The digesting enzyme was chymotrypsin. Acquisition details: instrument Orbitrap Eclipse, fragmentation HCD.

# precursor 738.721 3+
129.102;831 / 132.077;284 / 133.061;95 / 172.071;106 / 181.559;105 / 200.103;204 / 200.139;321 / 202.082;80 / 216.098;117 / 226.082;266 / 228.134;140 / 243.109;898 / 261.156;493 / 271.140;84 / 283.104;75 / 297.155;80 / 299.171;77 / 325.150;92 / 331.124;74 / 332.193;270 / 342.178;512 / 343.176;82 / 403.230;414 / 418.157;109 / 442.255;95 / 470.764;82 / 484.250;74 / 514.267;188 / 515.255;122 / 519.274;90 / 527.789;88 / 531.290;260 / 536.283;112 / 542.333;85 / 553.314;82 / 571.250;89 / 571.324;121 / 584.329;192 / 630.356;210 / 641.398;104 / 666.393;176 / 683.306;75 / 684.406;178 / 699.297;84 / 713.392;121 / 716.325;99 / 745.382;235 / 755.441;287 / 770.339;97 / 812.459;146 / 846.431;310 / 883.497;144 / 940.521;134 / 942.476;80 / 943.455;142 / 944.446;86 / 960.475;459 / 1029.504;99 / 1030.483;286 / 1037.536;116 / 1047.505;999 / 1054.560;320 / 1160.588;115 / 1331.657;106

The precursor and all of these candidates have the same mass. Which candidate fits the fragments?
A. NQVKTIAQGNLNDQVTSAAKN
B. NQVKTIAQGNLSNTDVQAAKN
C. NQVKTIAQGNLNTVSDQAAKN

B, NQVKTIAQGNLSNTDVQAAKN.

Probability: 0.99
Matched peaks: 133.061 y1, 172.071 int GN, 200.103 int AQ, 200.139 int AK, 202.082 int SN, 216.098 int NT, 226.082 b2-17, 228.134 int QV, 243.109 b2, 261.156 y2, 271.140 int QAA, 299.171 int VQA, 325.150 b3-17, 331.124 int NTD, 332.193 y3, 342.178 b3, 403.230 y4, 418.157 int SNTD, 442.255 b8^2+, 470.764 b9^2+, 514.267 y5-17, 515.255 y10-18^2+, 519.274 b10-17^2+, 527.789 b10^2+, 531.290 y5, 553.314 b5-18, 571.324 b5, 584.329 b11^2+, 630.356 y6, 666.393 b6-18, 684.406 b6, 745.382 y7, 755.441 b7, 846.431 y8, 883.497 b8, 940.521 b9, 943.455 y9-17, 960.475 y9, 1029.504 y10-18, 1030.483 y10-17, 1037.536 b10-17, 1047.505 y10, 1054.560 b10, 1160.588 y11, 1331.657 y13